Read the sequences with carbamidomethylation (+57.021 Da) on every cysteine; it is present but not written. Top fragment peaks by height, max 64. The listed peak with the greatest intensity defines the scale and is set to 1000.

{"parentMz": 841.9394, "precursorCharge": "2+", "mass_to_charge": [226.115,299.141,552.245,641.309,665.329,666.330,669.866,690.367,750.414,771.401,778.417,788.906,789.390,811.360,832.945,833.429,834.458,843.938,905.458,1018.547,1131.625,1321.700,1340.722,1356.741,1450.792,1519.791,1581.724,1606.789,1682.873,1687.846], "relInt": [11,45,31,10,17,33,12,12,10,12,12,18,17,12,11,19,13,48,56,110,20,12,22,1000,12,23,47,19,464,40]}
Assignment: YYPQILTNK(hib)EAEK - 0.55 or YYPQILTNKEAEK(hib) - 0.35 or something unlisted - 0.10
These differ only in where the modification sits.
Protein match: Caspase recruitment domain-containing protein 19 (Card19, Q9D1I2); Location: 38-50; Taxon: Mus musculus; Measured neutral mass: 1681.864 Da
What each peak is for the first candidate: 690.367 y5, 905.458 y7, 1018.547 y8, 1131.625 y9, 1356.741 y11, 1519.791 y12, 552.245 b4, 665.329 b5, 778.417 b6, 669.866 y11-18^2+, 299.141 a2, 750.414 a6, 833.429 p-17^2+, 1682.873 p

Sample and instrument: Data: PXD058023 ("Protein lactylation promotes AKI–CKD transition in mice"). Biological source: Mus musculus. Experimental condition: material: kidney. Protease for the digest: trypsin. Note that the instrument was timsTOF Pro. Fragments with a clear isotope pattern were recalculated as singly charged ions.